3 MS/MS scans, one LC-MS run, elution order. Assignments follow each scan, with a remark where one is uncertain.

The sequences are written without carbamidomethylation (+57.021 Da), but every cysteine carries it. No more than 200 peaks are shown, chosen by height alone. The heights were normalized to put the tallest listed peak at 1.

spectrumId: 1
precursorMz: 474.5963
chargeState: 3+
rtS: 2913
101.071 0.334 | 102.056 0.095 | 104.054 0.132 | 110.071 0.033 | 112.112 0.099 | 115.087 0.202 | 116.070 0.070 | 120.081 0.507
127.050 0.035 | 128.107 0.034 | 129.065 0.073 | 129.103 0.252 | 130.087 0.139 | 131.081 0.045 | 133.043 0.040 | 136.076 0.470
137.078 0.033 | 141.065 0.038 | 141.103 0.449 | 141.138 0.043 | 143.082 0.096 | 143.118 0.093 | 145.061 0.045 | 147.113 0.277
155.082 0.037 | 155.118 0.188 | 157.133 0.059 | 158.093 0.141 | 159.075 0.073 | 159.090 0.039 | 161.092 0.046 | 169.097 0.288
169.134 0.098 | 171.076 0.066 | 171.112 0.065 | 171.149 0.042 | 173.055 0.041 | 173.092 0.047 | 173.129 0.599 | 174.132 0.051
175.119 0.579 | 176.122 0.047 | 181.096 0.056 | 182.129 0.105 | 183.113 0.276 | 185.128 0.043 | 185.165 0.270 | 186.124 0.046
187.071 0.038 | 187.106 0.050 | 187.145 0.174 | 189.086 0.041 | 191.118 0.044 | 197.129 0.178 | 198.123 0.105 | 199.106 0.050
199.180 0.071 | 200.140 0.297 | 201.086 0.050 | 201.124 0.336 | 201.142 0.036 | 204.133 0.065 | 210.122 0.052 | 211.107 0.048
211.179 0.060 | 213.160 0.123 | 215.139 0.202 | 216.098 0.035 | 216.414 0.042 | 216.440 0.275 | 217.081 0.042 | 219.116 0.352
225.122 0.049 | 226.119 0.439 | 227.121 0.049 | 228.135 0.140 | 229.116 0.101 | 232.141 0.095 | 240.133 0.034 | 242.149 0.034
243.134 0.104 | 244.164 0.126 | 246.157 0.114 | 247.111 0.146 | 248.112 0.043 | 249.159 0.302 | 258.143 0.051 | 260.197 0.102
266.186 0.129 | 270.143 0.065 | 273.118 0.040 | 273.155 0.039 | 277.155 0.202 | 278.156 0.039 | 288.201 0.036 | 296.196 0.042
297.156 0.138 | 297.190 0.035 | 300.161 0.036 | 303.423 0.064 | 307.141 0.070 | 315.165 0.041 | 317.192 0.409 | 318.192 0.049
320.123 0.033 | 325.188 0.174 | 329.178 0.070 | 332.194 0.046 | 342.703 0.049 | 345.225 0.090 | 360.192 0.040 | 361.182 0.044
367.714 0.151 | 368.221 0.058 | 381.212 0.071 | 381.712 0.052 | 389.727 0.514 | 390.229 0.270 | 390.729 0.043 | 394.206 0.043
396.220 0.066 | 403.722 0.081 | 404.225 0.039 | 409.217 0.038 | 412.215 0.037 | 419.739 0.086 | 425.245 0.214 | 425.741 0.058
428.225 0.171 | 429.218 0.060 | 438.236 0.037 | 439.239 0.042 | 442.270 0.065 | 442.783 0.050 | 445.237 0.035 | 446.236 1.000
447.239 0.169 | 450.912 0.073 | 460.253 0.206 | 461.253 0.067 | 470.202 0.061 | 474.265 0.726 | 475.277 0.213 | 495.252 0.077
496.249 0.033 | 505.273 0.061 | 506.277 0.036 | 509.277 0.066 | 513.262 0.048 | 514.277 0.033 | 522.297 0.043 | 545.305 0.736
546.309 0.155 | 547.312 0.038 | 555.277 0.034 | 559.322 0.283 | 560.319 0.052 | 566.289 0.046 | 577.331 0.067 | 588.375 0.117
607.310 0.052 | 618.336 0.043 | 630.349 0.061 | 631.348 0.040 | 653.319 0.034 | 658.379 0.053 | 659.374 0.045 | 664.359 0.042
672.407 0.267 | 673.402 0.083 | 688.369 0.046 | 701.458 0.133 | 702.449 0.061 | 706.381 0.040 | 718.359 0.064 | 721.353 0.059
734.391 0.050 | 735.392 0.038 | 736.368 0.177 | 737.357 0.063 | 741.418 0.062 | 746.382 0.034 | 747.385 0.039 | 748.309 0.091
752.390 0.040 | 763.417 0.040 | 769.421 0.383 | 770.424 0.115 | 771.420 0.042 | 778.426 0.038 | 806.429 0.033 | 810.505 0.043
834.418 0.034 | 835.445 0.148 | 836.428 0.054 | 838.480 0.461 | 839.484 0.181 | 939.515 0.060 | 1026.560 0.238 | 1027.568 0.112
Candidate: APQVSTPT[Dehydrated]LVEAAR (prob. 0.85)
Matched peaks:
immonium Q	101.071
immonium E	102.056
a2	141.103
y1-NH3	158.093
b2	169.097
y1	175.119
y1+i	176.122
y2	246.157
y5^2	273.155
int(T[Dehydrated]LV)	296.196
b3	297.156
int(QVS)	315.165
y3	317.192
y3+i	318.192
int(PQV)	325.188
b4	396.220
y8^2	419.739
y4-H2O	428.225
y4	446.236
y4+i	447.239
y10-NH3^2	505.273
int(PT[Dehydrated]LVE)	522.297
y5	545.305
y5+i	546.309
y5+2i	547.312
b6-H2O	566.289
y12-H2O^2	618.336
b8-H2O	746.382
y8	838.480
y8+i	839.484
y10	1026.560
y10+i	1027.568

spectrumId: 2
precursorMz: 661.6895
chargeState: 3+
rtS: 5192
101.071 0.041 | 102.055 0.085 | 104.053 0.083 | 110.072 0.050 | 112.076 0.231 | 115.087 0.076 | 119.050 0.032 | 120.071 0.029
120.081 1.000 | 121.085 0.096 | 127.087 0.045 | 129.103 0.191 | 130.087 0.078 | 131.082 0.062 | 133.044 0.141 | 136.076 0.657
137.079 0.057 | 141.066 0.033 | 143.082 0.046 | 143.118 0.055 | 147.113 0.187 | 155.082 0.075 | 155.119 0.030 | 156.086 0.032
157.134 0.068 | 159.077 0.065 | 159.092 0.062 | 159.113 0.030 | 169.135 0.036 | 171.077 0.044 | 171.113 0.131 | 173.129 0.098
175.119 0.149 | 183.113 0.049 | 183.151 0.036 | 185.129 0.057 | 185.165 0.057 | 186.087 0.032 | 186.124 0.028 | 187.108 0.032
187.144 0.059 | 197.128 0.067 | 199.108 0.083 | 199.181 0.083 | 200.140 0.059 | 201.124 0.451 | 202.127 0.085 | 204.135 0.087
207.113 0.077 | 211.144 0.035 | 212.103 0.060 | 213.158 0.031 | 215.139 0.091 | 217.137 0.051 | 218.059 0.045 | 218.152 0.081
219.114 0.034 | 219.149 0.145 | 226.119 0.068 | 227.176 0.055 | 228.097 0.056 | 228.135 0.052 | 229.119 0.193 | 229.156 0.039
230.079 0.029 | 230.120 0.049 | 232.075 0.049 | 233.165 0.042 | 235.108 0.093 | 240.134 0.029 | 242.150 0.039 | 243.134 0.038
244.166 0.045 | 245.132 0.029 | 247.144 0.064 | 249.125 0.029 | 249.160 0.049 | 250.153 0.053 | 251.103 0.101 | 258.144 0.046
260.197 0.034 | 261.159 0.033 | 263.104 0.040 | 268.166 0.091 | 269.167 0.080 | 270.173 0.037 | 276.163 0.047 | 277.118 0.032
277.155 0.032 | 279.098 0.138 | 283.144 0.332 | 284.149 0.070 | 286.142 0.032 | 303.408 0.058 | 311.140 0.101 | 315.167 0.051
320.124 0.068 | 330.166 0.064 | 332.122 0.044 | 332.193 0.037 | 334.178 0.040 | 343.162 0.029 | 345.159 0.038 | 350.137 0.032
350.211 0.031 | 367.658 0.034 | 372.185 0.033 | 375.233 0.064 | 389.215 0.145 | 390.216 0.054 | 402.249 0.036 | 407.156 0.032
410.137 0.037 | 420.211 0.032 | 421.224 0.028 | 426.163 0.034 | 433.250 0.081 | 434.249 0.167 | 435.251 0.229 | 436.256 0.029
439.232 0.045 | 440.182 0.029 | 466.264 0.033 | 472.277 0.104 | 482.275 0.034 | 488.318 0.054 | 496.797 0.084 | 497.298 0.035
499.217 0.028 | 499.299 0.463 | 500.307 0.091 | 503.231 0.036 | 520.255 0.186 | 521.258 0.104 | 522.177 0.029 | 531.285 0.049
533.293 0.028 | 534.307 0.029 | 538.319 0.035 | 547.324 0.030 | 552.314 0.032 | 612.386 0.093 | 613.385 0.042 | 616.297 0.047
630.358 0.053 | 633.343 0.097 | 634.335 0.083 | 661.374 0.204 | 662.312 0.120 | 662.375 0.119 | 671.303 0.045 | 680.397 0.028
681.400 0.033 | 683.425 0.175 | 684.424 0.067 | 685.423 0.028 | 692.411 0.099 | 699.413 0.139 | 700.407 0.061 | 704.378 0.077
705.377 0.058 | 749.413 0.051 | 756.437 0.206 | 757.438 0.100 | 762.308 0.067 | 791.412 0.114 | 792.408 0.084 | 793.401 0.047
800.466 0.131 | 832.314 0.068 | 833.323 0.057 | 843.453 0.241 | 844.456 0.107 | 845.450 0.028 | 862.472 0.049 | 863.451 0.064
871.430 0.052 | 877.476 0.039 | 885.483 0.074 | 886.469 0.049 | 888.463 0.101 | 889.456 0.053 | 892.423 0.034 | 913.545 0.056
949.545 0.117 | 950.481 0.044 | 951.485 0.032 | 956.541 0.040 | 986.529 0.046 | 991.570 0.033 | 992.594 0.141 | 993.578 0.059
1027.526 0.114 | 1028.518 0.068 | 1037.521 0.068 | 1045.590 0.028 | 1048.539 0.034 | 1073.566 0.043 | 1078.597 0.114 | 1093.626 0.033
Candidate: SLHTLFGDK[Formyl]LCAIPNLR (prob. 0.75); or S[Formyl]LHTLFGDKLCAIPNLR (prob. 0.05)
Matched peaks (top candidate):
immonium H	110.072
immonium F	120.081
immonium F+i	121.085
immonium C(cam)	133.044
a2	173.129
y1	175.119
b2-H2O	183.113
b2	201.124
b2+i	202.127
y4^2	250.153
int(FGD)	320.124
int(LCA)	345.159
y3	402.249
b4-H2O	421.224
b4	439.232
y4-NH3	482.275
y4	499.299
y4+i	500.307
b5-H2O	534.307
b5	552.314
y5	612.386
y5+i	613.385
y11-NH3^2	634.335
y6	683.425
y6+i	684.424
y6+2i	685.423
b14^2	791.412
y7	843.453
y7+i	844.456
b8	871.430
y8	956.541
b9	1027.526

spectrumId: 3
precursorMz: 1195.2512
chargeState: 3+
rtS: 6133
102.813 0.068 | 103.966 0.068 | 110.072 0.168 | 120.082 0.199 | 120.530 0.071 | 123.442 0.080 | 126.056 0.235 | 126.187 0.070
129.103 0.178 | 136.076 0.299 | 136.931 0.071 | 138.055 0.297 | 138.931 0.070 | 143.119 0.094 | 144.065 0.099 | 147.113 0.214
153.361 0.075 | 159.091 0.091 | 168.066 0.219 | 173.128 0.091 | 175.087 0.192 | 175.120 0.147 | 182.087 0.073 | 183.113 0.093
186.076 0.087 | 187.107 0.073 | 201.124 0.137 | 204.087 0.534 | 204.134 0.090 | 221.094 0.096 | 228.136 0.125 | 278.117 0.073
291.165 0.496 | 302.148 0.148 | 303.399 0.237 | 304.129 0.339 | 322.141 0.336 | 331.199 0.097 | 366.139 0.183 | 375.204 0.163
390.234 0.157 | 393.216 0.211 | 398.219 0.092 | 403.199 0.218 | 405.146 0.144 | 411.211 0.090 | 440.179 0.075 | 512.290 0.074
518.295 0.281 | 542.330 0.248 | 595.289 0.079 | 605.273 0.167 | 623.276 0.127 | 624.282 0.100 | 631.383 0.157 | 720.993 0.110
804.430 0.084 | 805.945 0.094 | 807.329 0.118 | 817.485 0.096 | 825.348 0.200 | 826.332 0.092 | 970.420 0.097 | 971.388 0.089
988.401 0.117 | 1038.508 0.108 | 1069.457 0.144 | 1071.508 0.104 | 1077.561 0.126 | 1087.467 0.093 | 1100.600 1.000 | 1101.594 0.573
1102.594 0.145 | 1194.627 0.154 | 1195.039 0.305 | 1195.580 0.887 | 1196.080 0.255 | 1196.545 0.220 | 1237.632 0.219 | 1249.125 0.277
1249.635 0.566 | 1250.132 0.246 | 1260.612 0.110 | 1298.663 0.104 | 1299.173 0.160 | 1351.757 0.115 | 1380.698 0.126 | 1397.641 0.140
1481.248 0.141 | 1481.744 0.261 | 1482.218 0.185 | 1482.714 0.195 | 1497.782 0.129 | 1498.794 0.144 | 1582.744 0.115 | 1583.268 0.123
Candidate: YGTVW[Oxidation]SDYVGGTQGDLEEIFLHPGESVIQVSGK (prob. 0.75)
Matched peaks:
immonium H	110.072
immonium F	120.082
y1-H2O	129.103
immonium Y	136.076
y1	147.113
immonium W	159.091
int(TV-CO)	173.128
int(TV-H2O)	183.113
y2-NH3	187.107
int(TV)	201.124
y2	204.134
b2	221.094
int(QV)	228.136
y3	291.165
int(VW[Oxidation])	302.148
b3-H2O	304.129
b3	322.141
y4	390.234
int(FLH)	398.219
b4-H2O	403.199
y5	518.295
a5	595.289
b5-H2O	605.273
b5	623.276
b5+i	624.282
y6	631.383
y15^2	805.945
b7-H2O	807.329
y8	817.485
b7	825.348
b8	988.401
b9-H2O	1069.457
y20^2	1077.561
b9	1087.467
y11	1100.600
y11+i	1101.594
y11+2i	1102.594
y12	1237.632
y24^2	1249.125
y24^2+i	1249.635
y24^2+2i	1250.132
y25^2	1298.663
y25^2+i	1299.173
y28^2	1481.248
y28^2+i	1481.744
y14	1497.782
y14+i	1498.794

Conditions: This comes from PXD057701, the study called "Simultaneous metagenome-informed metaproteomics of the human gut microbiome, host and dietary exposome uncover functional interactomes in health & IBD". The study's record names Homo sapiens and Mus musculus. Protein digestion was performed with trypsin. Precursors were fragmented using HCD.